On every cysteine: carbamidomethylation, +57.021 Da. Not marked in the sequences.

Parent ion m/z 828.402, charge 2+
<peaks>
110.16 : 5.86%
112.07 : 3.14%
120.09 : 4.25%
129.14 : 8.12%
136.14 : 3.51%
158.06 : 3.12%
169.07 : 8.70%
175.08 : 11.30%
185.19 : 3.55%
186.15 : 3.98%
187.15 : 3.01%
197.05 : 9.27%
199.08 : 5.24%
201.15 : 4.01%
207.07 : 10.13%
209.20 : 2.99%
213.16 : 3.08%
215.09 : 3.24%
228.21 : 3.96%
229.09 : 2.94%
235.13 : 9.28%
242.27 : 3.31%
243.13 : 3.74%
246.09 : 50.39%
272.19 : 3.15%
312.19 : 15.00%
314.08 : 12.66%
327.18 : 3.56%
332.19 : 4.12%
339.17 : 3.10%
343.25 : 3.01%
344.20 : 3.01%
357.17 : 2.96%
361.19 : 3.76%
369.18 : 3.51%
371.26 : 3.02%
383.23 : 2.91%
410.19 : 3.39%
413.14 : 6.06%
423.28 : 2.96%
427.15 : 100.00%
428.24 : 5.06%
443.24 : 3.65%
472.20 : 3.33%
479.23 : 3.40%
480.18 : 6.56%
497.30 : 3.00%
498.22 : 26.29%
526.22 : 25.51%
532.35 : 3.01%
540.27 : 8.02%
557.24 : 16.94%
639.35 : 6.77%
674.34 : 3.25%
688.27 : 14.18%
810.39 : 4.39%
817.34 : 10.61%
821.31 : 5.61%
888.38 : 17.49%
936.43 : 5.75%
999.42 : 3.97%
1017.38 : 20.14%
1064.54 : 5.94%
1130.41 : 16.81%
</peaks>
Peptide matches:
- [Delta:H(2)C(2)]-LGDDVLEAEMPVDAR, probability 90%
Modified residues: an acetaldehyde adduct on the N-terminus
Theoretical neutral mass: 1654.7872 Da
Neutral mass: 1654.789 Da
Fragment assignments:
y1 175.08
y2 246.09
y3 361.19
y5 557.24
y6 688.27
y7 817.34
y8 888.38
y9 1017.38
y10 1130.41
b2 197.05
b3 312.19
b4 427.15
b5 526.22
b6 639.35
y1-17 158.06
y3-17 344.20
y4-17 443.24
y5-17 540.27
y9-18 999.42
b8-18 821.31
a1 112.07
a2 169.07
a5 498.22
b4 isotope 428.24

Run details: Digestion: trypsin. Spectra were acquired on Orbitrap Fusion Lumos. MS2 resolution: low (0.5 m/z tolerance).